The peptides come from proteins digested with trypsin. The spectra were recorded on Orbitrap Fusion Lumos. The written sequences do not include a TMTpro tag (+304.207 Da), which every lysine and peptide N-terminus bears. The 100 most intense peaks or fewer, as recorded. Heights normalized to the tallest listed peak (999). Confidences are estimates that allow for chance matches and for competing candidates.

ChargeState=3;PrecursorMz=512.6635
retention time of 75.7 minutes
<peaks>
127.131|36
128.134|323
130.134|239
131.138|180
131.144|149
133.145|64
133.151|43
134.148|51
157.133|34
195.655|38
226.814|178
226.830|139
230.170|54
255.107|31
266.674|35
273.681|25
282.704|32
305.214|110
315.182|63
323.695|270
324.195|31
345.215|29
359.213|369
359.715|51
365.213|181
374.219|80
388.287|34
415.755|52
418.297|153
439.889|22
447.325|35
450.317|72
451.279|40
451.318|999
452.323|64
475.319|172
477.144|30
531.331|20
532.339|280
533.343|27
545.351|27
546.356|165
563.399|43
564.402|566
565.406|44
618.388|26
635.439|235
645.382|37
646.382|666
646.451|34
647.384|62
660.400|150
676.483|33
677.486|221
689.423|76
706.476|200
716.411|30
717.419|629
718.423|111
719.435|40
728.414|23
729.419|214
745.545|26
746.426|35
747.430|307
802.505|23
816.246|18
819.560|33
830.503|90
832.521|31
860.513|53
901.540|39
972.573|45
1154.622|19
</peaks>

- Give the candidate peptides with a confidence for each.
  1. LNNALAAIK (99%)

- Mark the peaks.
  {"127.13": "reporter ion", "128.13": "reporter ion", "130.13": "reporter ion", "131.14": "reporter ion", "131.14": "reporter ion", "133.15": "reporter ion", "133.15": "reporter ion", "134.15": "reporter ion", "282.70": "y2²⁺", "305.21": "whole tag", "418.30": "b1", "451.32": "y1", "452.32": "y1 M+1", "532.34": "b2", "533.34": "b2 M+1", "564.40": "y2", "565.41": "y2 M+1", "618.39": "a3", "635.44": "y3", "646.38": "b3", "647.38": "b3 M+1", "689.42": "a4", "706.48": "y4", "717.42": "b4", "718.42": "b4 M+1", "802.51": "a5", "819.56": "y5", "830.50": "b5", "901.54": "b6", "972.57": "b7"}
Probably mixed in: GIANSILIK [z=3] - b2 475.32, b3 546.36, b4 660.40, y3 677.49, b5 747.43, b6 860.51